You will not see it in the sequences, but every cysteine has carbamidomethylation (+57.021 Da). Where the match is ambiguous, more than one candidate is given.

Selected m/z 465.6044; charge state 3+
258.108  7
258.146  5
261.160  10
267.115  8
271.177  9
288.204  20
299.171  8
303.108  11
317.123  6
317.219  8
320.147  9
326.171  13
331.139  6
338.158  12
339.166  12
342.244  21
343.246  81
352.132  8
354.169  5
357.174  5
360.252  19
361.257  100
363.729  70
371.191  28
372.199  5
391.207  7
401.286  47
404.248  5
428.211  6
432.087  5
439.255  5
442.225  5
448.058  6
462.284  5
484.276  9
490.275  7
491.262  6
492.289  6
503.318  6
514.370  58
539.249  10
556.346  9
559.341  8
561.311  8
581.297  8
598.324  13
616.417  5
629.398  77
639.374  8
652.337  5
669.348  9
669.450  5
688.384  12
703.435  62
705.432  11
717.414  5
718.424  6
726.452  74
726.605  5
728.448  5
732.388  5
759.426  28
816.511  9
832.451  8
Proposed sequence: LQELNAPDIIIR
Match confidence: 99%
Chemical formula: C62H107N17O19
Error: -1.1 ppm
Backbone bonds with an ion: 8 of 11
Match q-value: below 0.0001
Order taken from the database: L1-E3, I11-R12
Assignments:
mz,ion
629.398,y5
726.452,y6
363.729,y6²⁺
514.370,y4
401.286,y3
371.191,b3
288.204,y2
598.324,b5
326.171,internal-PDI
339.166,internal-ELN-H2O
271.177,y2-NH3
484.276,b4
581.297,b5-NH3
299.171,internal-LNA
258.108,internal-QE
428.211,internal-ELNA
354.169,b3-NH3
439.255,internal-PDII
357.174,internal-ELN

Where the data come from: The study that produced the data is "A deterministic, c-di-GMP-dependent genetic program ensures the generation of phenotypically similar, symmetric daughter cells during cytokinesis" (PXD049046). Species sampled: Myxococcus xanthus. The study asks how the diguanylate cyclase DmxA is recruited to the cell division site in Myxococcus xanthus and how its cytokinesis-timed c-di-GMP burst yields phenotypically similar daughter cells. Proximity labelling with miniTurbo-tagged baits (DmxA, FtsK) versus an sfGFP-miniTurbo control was used in cephalexin-treated cells to find divisome partners. Recorded for this sample: material: cells; treatment: biotin 100 µM and cephalexin 35 µg/ml; time: 4 h; medium: 1% CTT liquid medium; extract: streptavidin enrichment of biotinylated proteins, on-bead tryptic digest. Peptides were generated by digestion with trypsin. Measured on Orbitrap Exploris 480 (HCD).